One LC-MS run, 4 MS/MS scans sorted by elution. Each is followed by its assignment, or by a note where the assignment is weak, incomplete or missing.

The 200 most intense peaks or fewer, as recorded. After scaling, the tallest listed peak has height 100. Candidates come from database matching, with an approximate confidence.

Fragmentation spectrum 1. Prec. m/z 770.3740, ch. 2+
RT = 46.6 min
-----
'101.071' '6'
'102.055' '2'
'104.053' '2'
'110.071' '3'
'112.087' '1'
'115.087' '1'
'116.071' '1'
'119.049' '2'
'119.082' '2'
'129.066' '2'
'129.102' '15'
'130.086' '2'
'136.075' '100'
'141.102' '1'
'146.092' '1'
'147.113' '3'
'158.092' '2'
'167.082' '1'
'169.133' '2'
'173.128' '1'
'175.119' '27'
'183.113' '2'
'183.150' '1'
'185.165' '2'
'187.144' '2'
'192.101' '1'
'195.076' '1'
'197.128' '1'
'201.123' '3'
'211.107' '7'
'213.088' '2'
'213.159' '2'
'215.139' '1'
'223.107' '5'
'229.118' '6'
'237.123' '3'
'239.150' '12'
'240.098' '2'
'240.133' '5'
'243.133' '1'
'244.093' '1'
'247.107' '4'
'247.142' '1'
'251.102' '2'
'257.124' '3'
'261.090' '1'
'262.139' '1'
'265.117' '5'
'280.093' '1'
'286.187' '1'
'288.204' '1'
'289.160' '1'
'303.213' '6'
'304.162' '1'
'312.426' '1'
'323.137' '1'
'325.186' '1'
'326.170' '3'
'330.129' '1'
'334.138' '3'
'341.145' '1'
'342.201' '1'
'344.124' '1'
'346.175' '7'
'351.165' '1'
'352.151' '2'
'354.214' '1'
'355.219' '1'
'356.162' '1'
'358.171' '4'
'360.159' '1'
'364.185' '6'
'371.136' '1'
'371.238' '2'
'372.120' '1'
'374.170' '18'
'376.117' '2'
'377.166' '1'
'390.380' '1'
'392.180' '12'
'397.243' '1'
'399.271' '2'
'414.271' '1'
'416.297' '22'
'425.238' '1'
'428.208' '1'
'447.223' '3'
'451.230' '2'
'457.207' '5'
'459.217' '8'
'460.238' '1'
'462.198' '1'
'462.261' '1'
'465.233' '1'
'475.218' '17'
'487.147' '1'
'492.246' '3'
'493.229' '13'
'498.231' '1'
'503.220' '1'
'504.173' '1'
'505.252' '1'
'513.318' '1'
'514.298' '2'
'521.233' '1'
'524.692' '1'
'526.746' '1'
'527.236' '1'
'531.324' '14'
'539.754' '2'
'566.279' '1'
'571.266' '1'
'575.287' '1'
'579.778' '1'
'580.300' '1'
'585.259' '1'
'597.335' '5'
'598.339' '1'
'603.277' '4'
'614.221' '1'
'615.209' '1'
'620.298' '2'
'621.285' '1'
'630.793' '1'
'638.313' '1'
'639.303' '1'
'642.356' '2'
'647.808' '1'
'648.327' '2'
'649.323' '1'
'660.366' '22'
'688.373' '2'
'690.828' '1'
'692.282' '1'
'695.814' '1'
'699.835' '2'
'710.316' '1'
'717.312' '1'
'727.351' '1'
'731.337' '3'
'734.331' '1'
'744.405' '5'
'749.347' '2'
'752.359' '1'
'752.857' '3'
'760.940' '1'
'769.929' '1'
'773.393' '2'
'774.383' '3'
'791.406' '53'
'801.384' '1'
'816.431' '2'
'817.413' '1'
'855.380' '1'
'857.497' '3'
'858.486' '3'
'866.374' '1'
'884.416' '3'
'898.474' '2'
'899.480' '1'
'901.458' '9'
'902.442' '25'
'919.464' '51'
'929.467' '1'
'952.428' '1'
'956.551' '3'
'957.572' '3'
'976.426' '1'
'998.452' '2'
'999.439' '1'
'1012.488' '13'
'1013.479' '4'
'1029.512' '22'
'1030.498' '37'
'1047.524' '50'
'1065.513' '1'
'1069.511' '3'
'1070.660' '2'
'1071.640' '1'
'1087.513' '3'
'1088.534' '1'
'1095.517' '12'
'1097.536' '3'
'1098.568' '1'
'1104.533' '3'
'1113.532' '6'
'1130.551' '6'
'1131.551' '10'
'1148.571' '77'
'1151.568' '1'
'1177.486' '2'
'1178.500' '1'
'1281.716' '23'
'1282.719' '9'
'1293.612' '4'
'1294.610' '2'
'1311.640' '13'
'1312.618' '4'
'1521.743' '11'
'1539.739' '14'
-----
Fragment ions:
ion	m/z
y(1) +R	175.12
y(2) +K	303.21
y(3) +L	416.30
y(4) +D	531.32
y(5) +E	660.37
y(6) +M	791.41
y(7) +Q	919.46
y(7)^2+	460.24
y(8) +Q	1047.52
y(9) +T	1148.57
y(10) +Y	1311.64
y(11)^2+ +S	699.84
b(2) +[Formyl]-LS	229.12
b(3) +Y	392.18
b(4) +T	493.23
b(5) +Q	621.29
b(6) +Q	749.35
y(1)-17	158.09
y(2)-17	286.19
y(3)-17	399.27
y(4)-18	513.32
y(4)-17	514.30
y(5)-18	642.36
y(6)-18	773.39
y(6)-17	774.38
y(7)-18	901.46
y(7)-17	902.44
y(7)-18^2+	451.23
y(8)-18	1029.51
y(8)-17	1030.50
y(9)-18	1130.55
y(9)-17	1131.55
y(9)-17^2+	566.28
y(10)-18	1293.61
y(10)-17^2+	647.81
y(11)-18^2+	690.83
b(2)-18	211.11
b(3)-18	374.17
b(4)-18	475.22
b(5)-18	603.28
b(6)-18	731.34
a(2)	201.12
a(3)	364.19
a(4)	465.23
p	1539.74
int(SY-28)	223.11
int(YT-28)	237.12
int(YT-18)	247.11
int(SY)	251.10
int(QQ)	257.12
int(ME)	261.09
int(YT)	265.12
int(SYT-18)	334.14
int(SYT)	352.15
int(TQQ)	358.17
int(MED)	376.12
int(QMED)	504.17
int(YTQQ)	521.23
imm. Q	101.07
imm. E	102.06
imm. M	104.05
imm. R-17	112.09
imm. Y	136.08
y(10)-18 13C	1294.61
ID: [Formyl]-LSYTQQMEDLKR (90%)
Precursor error: -4.2 ppm
Cleavages seen: 11 of 11

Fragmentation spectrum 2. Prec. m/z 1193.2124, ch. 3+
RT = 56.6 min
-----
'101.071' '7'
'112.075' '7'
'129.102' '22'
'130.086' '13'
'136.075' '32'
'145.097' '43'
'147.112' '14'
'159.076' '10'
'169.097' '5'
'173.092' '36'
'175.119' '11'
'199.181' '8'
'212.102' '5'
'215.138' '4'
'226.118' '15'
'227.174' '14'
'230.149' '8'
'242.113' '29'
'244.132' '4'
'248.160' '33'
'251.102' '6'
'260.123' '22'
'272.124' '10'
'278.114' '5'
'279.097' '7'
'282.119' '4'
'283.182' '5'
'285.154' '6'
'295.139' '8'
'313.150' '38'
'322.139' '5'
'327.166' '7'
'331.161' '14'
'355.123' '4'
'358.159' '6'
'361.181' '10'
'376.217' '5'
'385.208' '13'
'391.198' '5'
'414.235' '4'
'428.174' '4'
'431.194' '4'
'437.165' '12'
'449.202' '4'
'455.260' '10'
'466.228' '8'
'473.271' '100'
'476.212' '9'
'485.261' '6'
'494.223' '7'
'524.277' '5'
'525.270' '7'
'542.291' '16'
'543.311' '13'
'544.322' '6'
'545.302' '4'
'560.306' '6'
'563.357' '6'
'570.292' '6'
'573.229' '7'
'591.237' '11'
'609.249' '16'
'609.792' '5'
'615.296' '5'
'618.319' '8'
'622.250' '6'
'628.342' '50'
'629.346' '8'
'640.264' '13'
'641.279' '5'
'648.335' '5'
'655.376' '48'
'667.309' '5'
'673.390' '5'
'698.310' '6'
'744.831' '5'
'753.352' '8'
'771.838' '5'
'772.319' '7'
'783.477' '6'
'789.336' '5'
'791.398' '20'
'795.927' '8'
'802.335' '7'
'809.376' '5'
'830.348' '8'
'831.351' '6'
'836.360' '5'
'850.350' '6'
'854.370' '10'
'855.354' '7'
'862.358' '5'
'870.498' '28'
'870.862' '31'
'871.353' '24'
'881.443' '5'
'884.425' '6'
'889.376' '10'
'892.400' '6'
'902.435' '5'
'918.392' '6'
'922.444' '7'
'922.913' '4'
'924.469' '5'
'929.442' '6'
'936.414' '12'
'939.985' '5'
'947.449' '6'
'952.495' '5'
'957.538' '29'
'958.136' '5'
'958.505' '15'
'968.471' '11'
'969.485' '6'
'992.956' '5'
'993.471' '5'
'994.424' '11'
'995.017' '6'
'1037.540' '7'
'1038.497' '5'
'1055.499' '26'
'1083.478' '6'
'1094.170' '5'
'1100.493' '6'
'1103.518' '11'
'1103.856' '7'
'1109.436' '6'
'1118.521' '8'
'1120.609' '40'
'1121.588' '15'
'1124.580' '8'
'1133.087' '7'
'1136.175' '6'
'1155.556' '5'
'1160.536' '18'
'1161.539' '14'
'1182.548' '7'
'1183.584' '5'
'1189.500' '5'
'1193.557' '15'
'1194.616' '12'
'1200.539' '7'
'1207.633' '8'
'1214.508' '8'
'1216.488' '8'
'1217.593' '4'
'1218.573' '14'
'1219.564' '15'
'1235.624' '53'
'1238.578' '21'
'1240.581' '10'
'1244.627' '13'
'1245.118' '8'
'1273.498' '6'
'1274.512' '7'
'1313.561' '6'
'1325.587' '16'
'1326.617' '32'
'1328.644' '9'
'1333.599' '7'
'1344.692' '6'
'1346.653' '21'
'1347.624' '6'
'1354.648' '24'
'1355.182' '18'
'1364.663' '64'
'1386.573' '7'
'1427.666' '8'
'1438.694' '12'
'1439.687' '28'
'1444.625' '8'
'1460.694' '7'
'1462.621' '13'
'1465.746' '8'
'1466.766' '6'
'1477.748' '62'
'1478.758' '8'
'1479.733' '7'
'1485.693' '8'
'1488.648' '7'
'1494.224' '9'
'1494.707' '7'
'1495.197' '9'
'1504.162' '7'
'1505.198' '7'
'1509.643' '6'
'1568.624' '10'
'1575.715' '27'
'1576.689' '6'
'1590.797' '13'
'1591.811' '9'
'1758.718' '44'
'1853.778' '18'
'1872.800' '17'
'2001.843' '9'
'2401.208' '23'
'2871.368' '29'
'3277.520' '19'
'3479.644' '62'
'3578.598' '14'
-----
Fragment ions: no ion series assigned
ID: not identified

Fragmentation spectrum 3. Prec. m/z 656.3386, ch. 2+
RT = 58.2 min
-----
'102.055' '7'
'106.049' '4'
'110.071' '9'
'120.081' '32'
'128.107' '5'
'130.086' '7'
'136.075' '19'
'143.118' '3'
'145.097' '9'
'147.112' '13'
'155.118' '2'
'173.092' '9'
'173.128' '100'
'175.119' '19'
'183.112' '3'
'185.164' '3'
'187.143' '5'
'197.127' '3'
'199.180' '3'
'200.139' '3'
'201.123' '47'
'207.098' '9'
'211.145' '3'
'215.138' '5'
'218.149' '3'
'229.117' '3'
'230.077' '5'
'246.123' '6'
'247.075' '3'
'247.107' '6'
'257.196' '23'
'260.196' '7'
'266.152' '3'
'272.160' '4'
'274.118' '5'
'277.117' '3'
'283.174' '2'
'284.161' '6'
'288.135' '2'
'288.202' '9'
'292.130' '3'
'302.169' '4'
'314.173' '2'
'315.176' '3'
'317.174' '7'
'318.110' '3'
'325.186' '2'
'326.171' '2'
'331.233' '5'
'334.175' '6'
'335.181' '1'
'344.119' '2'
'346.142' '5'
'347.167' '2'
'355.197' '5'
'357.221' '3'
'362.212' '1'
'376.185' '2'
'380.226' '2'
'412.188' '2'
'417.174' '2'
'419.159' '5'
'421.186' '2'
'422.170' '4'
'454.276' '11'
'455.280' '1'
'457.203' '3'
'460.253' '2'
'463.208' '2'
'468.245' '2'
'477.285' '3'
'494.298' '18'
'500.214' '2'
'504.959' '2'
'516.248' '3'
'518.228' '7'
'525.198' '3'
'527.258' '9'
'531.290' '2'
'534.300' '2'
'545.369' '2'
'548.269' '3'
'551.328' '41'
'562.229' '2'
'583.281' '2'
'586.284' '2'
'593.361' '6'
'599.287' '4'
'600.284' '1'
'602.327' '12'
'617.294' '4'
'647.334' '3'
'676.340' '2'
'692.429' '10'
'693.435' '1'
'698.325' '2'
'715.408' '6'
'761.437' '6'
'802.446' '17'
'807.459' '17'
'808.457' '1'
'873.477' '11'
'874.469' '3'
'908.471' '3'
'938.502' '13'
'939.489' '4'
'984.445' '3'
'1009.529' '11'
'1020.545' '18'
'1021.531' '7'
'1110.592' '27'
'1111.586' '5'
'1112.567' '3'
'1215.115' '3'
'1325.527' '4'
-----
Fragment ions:
ion	m/z
y(1) +R	175.12
y(3) +GD	347.17
y(4) +I	460.25
y(5) +A	531.29
y(6) +A	602.33
y(7) +I	715.41
y(8) +S	802.45
y(9) +A	873.48
y(10) +F	1020.55
b(2) +QY	292.13
b(2)-18	274.12
b(3)-18	421.19
b(3)-17	422.17
p-18^2+	647.33
imm. F	120.08
imm. Y	136.08
ID: QYFASIAAIGDR (99%)
Precursor error: +0.6 ppm
Cleavages seen: 9 of 11

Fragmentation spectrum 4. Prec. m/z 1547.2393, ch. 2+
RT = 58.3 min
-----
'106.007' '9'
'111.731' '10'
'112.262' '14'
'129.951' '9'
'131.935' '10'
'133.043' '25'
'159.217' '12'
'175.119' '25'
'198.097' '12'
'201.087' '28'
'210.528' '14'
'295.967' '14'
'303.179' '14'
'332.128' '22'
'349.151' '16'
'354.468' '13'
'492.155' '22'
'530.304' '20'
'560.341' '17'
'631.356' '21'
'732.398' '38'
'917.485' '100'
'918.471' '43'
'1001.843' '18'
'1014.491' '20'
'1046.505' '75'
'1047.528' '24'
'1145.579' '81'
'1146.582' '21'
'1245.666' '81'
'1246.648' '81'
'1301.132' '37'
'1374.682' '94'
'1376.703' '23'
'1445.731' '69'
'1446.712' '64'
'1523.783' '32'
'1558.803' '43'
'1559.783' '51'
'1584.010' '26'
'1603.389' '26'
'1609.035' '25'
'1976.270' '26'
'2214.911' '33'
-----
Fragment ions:
ion	m/z
y(1) +R	175.12
y(2) +Q	303.18
y(4) +NL	530.30
y(5) +T	631.36
y(6) +T	732.40
y(8) +GQ	917.49
y(9) +E	1046.51
y(10) +V	1145.58
y(12) +TQ	1374.68
y(13) +A	1445.73
y(14) +L	1558.80
b(2) +EA	201.09
b(3) +M	332.13
b(4) +C[Carbamidomethyl]	492.16
imm. C(cam)	133.04
y(10) 13C	1146.58
ID: EAMC[Carbamidomethyl]PGVSGEDSSLLLATQVEGQTTNLQR via the M+2 peak (98%)
Cleavages seen: 14 of 28

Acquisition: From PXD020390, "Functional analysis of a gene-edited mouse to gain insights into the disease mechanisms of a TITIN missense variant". Origin (species): Mus musculus. The study characterises a CRISPR-edited mouse carrying the titin A178D missense variant, which is linked to non-compaction and dilated cardiomyopathy, to find the disease mechanism. Unsupervised proteomics compared hearts from wild-type and homozygous A178D littermates, with the myofilament and cytoplasmic protein fractions analysed separately. Sample conditions: material: heart. Protease used: trypsin. For these measurements the instrument was Q Exactive.